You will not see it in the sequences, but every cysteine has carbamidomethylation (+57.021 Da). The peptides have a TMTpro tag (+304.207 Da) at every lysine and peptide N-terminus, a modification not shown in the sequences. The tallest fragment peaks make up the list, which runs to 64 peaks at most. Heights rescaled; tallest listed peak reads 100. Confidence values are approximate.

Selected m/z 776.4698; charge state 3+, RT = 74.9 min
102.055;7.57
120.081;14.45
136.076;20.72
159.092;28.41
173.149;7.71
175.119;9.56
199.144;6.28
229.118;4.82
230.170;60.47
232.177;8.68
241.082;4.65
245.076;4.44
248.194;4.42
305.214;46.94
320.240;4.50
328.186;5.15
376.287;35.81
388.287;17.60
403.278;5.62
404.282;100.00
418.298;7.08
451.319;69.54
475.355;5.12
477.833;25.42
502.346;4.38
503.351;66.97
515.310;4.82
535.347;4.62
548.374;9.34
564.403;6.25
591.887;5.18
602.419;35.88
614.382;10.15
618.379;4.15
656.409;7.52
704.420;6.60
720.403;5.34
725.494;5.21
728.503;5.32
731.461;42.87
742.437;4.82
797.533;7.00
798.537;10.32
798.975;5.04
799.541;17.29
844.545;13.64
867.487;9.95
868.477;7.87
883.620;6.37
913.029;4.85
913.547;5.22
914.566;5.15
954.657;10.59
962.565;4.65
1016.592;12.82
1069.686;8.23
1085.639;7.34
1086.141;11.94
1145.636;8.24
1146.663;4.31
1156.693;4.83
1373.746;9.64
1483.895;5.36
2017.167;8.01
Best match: VVVELGDEIDAKK
Match probability: 99%
Modified residues: only the fixed ones
Elemental formula: C86[13C]21H182N18[15N]6O31
Precursor error: -2.3 ppm
Bond coverage: 11 of 12
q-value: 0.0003
Ions assigned:
ion	m/z
imm(E)	102.06
internal VV	199.14
internal VE	229.12
internal DE	245.08
whole tag	305.21
internal VVE	328.19
a1	376.29
b1	404.28
y1	451.32
a2	475.36
y3++	477.83
b2	503.35
y4++	535.35
y5++	591.89
b3	602.42
y6++	656.41
b4	731.46
y8++	742.44
y9++	798.98
b5	844.55
y2	883.62
y11++	913.03
y3	954.66
y12++	962.57
b7	1016.59
y4	1069.69
b8	1145.64
b10	1373.75

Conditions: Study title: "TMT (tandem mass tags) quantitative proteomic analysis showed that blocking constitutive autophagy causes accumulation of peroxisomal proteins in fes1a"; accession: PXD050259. Taxonomy: Arabidopsis thaliana. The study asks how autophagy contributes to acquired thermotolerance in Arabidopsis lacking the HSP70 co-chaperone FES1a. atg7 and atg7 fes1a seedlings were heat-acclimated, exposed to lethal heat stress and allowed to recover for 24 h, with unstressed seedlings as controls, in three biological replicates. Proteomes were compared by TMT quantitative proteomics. Conditions of this sample: material: seedlings; medium: MS solid medium. The peptides result from digestion with trypsin. Run on Q Exactive HF, fragmented with HCD.